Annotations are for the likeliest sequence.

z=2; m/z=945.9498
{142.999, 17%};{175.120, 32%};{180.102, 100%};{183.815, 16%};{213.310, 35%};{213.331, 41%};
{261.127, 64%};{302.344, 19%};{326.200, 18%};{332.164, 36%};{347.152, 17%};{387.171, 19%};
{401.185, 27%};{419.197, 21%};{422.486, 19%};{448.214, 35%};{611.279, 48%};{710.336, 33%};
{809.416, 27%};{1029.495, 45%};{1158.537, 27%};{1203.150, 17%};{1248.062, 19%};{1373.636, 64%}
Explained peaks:
- y1, 175.120
- y4, 448.214
- y5, 611.279
- y7, 809.416
- y9, 1029.495
- y10, 1158.537
- y12, 1373.636
- b2, 261.127
- b3, 332.164
- b4, 419.197
- b4-H2O, 401.185
Peptide candidates:
#1 IM[Oxidation]ASVSQEGYVVYGSER - confident, 99%
PTMs: oxidation on M2
Calculated mass: 1889.8829 Da
Mass error: +1.1 ppm
Matched intensity: 53%
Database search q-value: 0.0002
Order not fixed by the main ion series: I1-M2, S6-Q7, G9-Y10, G14-E16

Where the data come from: Species of origin: Saccharomyces cerevisiae. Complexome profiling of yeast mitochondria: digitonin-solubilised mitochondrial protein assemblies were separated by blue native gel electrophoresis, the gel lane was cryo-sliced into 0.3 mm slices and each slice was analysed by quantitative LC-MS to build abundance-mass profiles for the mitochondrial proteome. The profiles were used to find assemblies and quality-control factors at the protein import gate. Recorded for this sample: material: isolated mitochondria; extract: digitonin-solubilised protein complexes, blue native gel slice; fraction: gel slice 113. The proteins had been digested by trypsin. Data acquired on Orbitrap Exploris 480.